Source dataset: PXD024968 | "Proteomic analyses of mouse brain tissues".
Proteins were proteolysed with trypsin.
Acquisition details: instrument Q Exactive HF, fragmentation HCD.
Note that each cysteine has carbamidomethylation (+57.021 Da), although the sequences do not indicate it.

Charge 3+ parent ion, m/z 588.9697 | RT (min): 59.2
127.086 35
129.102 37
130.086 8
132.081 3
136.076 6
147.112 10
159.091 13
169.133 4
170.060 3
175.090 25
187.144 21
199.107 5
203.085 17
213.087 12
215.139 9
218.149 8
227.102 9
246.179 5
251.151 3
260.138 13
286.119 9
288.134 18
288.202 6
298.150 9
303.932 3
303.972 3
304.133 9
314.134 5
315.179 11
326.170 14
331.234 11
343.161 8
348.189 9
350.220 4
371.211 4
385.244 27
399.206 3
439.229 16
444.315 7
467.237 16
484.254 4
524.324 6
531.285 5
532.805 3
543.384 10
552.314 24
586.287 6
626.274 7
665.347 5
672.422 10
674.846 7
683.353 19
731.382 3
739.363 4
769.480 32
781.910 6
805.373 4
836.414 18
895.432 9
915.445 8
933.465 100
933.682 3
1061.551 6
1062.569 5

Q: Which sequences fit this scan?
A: AMTITWKPPLYDGGSK (prob. 99%)

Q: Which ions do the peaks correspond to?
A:
- 129.102: y1-H2O
- 130.086: y1-NH3
- 136.076: immonium Y
- 147.112: y1
- 159.091: immonium W
- 175.090: a2
- 203.085: b2
- 286.119: b3-H2O
- 304.133: b3
- 348.189: y4
- 399.206: b4-H2O
- 467.237: y9²⁺
- 531.285: y10²⁺
- 586.287: internal PPLYD
- 626.274: y6
- 674.846: y12²⁺
- 731.382: y13²⁺
- 739.363: y7
- 781.910: y14²⁺
- 836.414: y8
- 915.445: y9-H2O
- 933.465: y9
- 1061.551: y10
Apparently also in the isolation window: TTVHIMPDTPEVILAK, charge 3, m/z 588.99; its peaks: y2 218.149, y3 331.234, b4 439.229, y4 444.315, y5 543.384, b5 552.314, b6 683.353, y7 769.480, b8 895.432